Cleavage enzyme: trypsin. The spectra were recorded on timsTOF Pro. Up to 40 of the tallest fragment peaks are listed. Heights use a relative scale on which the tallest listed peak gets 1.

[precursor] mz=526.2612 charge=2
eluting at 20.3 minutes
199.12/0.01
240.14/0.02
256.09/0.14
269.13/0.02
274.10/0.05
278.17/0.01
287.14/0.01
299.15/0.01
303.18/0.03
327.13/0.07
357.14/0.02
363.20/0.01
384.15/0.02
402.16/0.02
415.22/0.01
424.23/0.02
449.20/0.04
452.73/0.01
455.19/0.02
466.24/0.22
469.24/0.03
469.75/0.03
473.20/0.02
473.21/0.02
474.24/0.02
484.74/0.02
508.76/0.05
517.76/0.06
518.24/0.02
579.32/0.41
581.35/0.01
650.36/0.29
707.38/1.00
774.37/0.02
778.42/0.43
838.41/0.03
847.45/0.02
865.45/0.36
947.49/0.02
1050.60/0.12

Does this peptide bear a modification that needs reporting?
No, there is none to report.

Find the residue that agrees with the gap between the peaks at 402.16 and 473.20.
Taking the difference yields 71.04, in agreement with alanine (A), residue mass 71.04.

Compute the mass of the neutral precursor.
1050.508 Da, from (m/z − 1.00728) × 2.

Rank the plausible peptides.
DASAGALYGAR, probability 0.99

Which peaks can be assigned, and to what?
| m/z | ion |
|---|---|
| 303.18 | y3 |
| 466.24 | y4 |
| 579.32 | y5 |
| 650.36 | y6 |
| 707.38 | y7 |
| 778.42 | y8 |
| 865.45 | y9 |
| 274.10 | b3 |
| 402.16 | b5 |
| 473.20 | b6 |
| 847.45 | y9-H2O |
| 424.23 | y9-H2O^2 |
| 256.09 | b3-H2O |
| 327.13 | b4-H2O |
| 384.15 | b5-H2O |
| 455.19 | b6-H2O |
| 517.76 | prec-NH3^2 |
| 287.14 | int. ASAG |

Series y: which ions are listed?
y3, y4, y5, y6, y7, y8 and y9.

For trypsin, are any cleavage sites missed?
The peptide contains none.

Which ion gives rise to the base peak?
m/z 707.38 = y7; the last 7 residues (GALYGAR), charge 1+.

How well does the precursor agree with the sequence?
Theoretical m/z = 526.2620, thus error = -1.5 ppm.